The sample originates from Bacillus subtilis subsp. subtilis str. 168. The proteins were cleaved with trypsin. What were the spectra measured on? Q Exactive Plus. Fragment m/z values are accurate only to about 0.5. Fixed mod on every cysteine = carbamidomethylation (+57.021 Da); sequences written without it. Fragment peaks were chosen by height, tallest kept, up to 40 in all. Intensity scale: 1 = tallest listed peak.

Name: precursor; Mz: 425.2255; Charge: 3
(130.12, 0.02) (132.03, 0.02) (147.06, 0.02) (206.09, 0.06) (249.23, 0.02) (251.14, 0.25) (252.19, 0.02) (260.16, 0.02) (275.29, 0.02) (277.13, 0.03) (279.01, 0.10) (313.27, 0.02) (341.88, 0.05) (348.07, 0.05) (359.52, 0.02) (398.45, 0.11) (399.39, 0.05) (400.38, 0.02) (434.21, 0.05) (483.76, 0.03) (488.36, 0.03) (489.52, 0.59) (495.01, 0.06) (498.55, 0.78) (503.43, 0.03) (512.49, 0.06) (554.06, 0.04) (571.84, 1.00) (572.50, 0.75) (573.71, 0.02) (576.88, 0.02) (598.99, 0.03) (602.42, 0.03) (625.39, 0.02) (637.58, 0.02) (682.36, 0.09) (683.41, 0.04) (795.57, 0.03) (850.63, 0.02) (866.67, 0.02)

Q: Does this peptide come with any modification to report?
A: Nope.

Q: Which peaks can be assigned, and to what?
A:
- y10^2, 571.84
- y9^2, 498.55
- y9-H2O^2, 489.52
- a2, 251.14
- y7^2, 398.45
- b2, 279.01
- y6, 682.36
- y6^2, 341.88
- y6 isotope, 683.41
- y4, 488.36
- y7, 795.57
- y5^2, 313.27
- y8, 866.67
- y5, 625.39
- y2, 260.16

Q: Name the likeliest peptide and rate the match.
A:
#1 MFEAIGHEVIK [99%]

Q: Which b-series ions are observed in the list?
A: b2.

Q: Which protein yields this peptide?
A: Ribosomal large subunit pseudouridine synthase B (rluB, P35159), residues 193 to 203.

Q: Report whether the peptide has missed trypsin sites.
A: None.

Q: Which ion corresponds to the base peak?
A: You are looking at y10^2 at m/z 571.84, which corresponds to the last 10 residues (FEAIGHEVIK), charge 2+.